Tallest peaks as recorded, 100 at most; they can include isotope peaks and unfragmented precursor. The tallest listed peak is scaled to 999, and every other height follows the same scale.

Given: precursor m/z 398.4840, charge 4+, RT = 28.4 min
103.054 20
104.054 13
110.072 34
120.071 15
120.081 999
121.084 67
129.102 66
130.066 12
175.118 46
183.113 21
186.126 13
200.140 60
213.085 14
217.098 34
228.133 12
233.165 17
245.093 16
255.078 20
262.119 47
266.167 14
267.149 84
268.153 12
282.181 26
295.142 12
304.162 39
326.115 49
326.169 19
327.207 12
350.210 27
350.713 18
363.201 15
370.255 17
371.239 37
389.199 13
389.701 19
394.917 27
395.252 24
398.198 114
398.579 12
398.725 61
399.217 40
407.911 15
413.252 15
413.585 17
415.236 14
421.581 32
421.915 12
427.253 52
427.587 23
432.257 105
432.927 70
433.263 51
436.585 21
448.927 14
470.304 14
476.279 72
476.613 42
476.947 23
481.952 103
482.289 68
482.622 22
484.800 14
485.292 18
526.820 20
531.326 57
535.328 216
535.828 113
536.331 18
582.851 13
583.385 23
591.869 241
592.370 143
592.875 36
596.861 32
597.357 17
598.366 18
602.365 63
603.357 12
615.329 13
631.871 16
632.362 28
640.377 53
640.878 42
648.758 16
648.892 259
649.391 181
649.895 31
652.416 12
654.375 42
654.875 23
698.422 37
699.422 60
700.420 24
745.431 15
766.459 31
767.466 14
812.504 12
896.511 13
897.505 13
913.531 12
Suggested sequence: FFNLTRLPAVKER
Confidence: 0.99
Monoisotopic mass: 1589.9042 Da; Error: +1.7 ppm; Matched intensity: 71%; Protein match: Uncharacterized protein (Amuc_0520, B2UNY8); Protein positions: 146-158; Organism: Akkermansia muciniphila
Fragment ions: 175.118: y1, 304.162: y2, 432.257: y3, 531.326: y4, 266.167: y4^2+, 602.365: y5, 699.422: y6, 350.210: y6^2+, 812.504: y7, 484.800: y8^2+, 535.328: y9^2+, 591.869: y10^2+, 394.917: y10^3+, 648.892: y11^2+, 432.927: y11^3+, 481.952: y12^3+, 295.142: b2, 415.236: y3-NH3, 526.820: y9-NH3^2+, 640.377: y11-NH3^2+, 267.149: a2, 200.140: int. NL-CO, 228.133: int. NL, 262.119: int. FN, 282.181: int. LPA, 371.239: int. LTR, 120.081: immonium F, 121.084: immonium F isotope, 268.153: a2 isotope, 350.713: y6^2+ isotope, 395.252: y10^3+ isotope, 433.263: y11^3+ isotope, 482.289: y12^3+ isotope, 482.622: y12^3+ 2nd isotope, 535.828: y9^2+ isotope, 536.331: y9^2+ 2nd isotope, 592.370: y10^2+ isotope, 592.875: y10^2+ 2nd isotope, 640.878: y11-NH3^2+ isotope, 649.391: y11^2+ isotope, 649.895: y11^2+ 2nd isotope, 700.420: y6 isotope

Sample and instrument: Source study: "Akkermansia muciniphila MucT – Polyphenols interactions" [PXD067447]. Taxonomy: Akkermansia muciniphila ATCC BAA-835. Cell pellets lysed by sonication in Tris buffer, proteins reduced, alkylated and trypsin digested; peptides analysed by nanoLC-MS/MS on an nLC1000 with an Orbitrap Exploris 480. Experimental condition: strain: MucT (ATCC BAA-835); material: cells; medium: basal medium; treatment: vehicle control; time: 12 h. Proteolysis was carried out with trypsin. Setup: Orbitrap Exploris 480, HCD.